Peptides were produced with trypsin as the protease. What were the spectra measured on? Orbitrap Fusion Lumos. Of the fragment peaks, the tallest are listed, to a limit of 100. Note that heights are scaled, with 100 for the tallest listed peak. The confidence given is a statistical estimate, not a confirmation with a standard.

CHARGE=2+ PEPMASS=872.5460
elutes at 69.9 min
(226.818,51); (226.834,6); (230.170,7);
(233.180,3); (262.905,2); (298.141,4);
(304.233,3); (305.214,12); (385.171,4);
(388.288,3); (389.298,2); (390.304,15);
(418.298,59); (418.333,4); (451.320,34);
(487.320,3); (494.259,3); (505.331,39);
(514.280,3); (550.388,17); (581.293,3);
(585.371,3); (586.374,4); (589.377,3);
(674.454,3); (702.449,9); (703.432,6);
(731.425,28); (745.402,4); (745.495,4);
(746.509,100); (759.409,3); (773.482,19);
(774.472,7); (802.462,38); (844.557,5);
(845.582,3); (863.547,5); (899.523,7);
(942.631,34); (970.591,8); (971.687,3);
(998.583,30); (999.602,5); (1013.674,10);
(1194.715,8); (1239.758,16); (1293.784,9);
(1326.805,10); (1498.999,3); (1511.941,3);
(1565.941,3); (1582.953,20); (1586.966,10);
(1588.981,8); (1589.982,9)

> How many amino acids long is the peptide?
It contains 11 residues.

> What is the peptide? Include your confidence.
(+304.21)-ISPEAPVPVVK(+304.21), 0.99

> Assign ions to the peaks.
451.320 = y1+, 550.388 = y2+, 746.509 = y4+, 845.582 = y5+, 942.631 = y6+, 1013.674 = y7+, 1239.758 = y9+, 1326.805 = y10+, 418.298 = b1+, 505.331 = b2+, 731.425 = b4+, 802.462 = b5+, 899.523 = b6+, 998.583 = b7+, 1194.715 = b9+, 1293.784 = b10+, 487.320 = b2-H2O+, 390.304 = a1+, 703.432 = a4+, 774.472 = a5+, 970.591 = a7+, 863.547 = p-H2O++, 298.141 = int PEA, 385.171 = int SPEA, 494.259 = int PEAPV, 305.214 = tag ion

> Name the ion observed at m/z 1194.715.
The peak at m/z 1194.715 is the ion b9+, which here means the first 9 residues (ISPEAPVPV), charge 1+.

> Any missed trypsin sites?
No.

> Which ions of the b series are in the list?
b1, b2, b4, b5, b6, b7, b9 and b10.

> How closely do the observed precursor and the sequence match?
The computed m/z is 872.5469; the error is therefore -1.0 ppm.